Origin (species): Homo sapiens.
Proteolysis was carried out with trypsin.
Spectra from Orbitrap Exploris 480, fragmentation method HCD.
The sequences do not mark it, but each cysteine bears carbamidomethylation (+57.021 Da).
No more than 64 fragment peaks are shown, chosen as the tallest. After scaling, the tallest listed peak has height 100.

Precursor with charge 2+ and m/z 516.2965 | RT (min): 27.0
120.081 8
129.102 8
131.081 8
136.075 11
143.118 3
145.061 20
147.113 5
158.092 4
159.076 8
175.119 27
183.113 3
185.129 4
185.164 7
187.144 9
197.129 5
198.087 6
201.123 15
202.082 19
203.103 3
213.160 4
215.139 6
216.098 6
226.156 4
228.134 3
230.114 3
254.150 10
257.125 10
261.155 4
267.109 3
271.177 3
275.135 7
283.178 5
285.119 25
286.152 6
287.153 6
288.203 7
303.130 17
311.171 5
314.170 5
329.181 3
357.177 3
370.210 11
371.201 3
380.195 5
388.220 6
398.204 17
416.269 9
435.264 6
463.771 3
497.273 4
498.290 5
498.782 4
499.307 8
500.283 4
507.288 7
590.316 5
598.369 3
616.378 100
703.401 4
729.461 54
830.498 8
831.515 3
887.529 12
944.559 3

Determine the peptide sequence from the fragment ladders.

At charge 2+, a precursor m/z of 516.2965 gives a neutral mass of 1030.578 Da.

y ions, from the C-terminus, starting at water plus a proton (19.018):
y1 175.119: +156.101 = R
y2 288.203: +113.084 = L/I
y ion 616.378: +328.175 = an unread stretch
y ion 729.461: +113.083 = L/I
y ion 887.529: +158.068 = maybe A + S, or G + T; order not shown
y ion 944.559: +57.030 = G
MH+ exceeds the last y ion by 87.03, corresponding to S

From the N-terminus, the b series, with one proton (1.007) as its origin:
b2 145.061: +144.054 = maybe G + S; order not shown
b3 202.082: +57.021 = G
b4 303.130: +101.048 = T

Result: SGGTL{328.175}LR, incomplete where a mass is shown. L is written for L/I.

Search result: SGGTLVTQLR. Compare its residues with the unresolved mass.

328.175: VTQ, 328.175 by calculation
Its calculated mass is 1030.577 Da, and the precursor gives 1030.578.

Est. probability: 99%
Peak identities:
- 175.119: y1
- 288.203: y2
- 616.378: y5
- 729.461: y6
- 887.529: y8
- 944.559: y9
- 145.061: b2
- 202.082: b3
- 303.130: b4
- 158.092: y1-NH3
- 271.177: y2-NH3
- 500.283: y4-NH3
- 598.369: y5-H2O
- 435.264: y8-H2O++
- 463.771: y9-H2O++
- 285.119: b4-H2O
- 398.204: b5-H2O
- 497.273: b6-H2O
- 275.135: a4
- 507.288: prec-H2O++
- 131.081: internal GT-CO
- 159.076: internal GT
- 183.113: internal VT-H2O
- 185.164: internal LV-CO
- 187.144: internal TL-CO
- 197.129: internal TL-H2O
- 198.087: internal GGT-H2O
- 201.123: internal VT
- 213.160: internal LV
- 215.139: internal TL
- 216.098: internal GGT
- 230.114: internal TQ
- 311.171: internal VTQ-H2O
- 329.181: internal VTQ